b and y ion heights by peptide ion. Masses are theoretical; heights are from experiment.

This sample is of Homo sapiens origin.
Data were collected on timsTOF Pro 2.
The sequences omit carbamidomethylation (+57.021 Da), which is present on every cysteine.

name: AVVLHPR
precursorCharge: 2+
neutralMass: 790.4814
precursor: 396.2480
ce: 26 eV
mz_array: [270.181,272.172,383.265,409.231,522.315,617.377,621.383,720.452]
intensity_array: [22,10,7,17,78,1,100,9]
ion: ["b3","y2","b4","y3","y4","b6","y5","y6"]

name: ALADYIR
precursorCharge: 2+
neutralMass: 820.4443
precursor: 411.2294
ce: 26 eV
mz_array: [451.266,534.256,566.293,637.330,750.414]
intensity_array: [23,8,27,100,12]
ion: ["y3","b5","y4","y5","y6"]

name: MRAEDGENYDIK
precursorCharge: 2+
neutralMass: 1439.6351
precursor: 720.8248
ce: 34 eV
mz_array: [260.197,538.287,603.255,789.320,838.394,903.362,1066.426,1153.501,1181.453,1294.537]
intensity_array: [100,19,26,32,27,56,26,33,50,36]
ion: ["y2","y4","b5","b7","y7","b8","b9","y10","b10","b11"]

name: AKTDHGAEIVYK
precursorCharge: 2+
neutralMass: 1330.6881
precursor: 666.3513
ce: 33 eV
mz_array: [310.176,409.245,416.214,522.329,553.273,610.294,681.331,722.408,779.430,810.374,916.489,923.458,1022.527,1031.516,1132.563,1185.590]
intensity_array: [100,80,86,9,38,10,68,60,78,76,58,39,87,81,61,21]
ion: ["y2","y3","b4","y4","b5","b6","b7","y6","y7","b8","y8","b9","b10","y9","y10","b11"]